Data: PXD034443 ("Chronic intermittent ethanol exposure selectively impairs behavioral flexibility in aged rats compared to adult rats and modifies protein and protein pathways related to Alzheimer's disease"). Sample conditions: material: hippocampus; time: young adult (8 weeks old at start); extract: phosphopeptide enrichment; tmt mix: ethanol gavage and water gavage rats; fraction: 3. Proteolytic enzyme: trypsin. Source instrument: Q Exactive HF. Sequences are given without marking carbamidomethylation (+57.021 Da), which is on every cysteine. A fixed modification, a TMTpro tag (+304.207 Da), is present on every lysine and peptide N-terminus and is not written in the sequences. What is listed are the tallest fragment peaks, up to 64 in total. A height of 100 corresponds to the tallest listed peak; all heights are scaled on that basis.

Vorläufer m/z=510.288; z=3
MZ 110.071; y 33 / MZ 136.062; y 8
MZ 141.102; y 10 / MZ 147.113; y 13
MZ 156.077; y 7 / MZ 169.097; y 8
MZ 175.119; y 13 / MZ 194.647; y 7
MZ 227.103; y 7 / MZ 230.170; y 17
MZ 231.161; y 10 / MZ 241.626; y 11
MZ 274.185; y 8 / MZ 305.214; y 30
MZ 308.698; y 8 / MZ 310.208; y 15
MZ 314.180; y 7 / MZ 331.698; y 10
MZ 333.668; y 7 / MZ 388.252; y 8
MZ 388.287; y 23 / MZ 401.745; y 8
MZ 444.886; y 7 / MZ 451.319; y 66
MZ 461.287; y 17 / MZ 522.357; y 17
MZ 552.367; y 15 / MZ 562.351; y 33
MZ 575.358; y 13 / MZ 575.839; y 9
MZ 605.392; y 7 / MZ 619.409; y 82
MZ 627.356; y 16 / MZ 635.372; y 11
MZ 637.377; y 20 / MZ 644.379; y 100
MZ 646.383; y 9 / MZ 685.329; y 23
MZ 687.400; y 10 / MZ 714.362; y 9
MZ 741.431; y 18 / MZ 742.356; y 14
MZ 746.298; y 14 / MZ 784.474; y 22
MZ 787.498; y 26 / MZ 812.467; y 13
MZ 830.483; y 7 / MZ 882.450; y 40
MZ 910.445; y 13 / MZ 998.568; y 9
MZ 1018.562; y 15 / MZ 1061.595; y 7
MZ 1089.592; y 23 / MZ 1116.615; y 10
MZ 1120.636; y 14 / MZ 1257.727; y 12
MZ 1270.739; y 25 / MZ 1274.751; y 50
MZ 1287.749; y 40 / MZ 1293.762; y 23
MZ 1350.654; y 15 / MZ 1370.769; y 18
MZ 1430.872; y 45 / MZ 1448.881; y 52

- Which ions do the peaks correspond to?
  b1 2+ = 231.161, intact tag = 305.214, y3 2+ = 310.208, y1 = 451.319, y2 = 522.357, b2 = 575.358, y3 = 619.409, b3-H3PO4 = 644.379, a3 = 714.362, b4-H3PO4 = 741.431, b3 = 742.356, y5 = 787.498, b5-H3PO4 = 812.467, a5 = 882.450, b5 = 910.445

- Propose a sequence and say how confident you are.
  RNS(ph)PAPAK
Certainty: very high

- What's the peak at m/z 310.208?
  Peak at m/z 310.208, assigned y3 2+: the last 3 residues (PAK), charge 2+.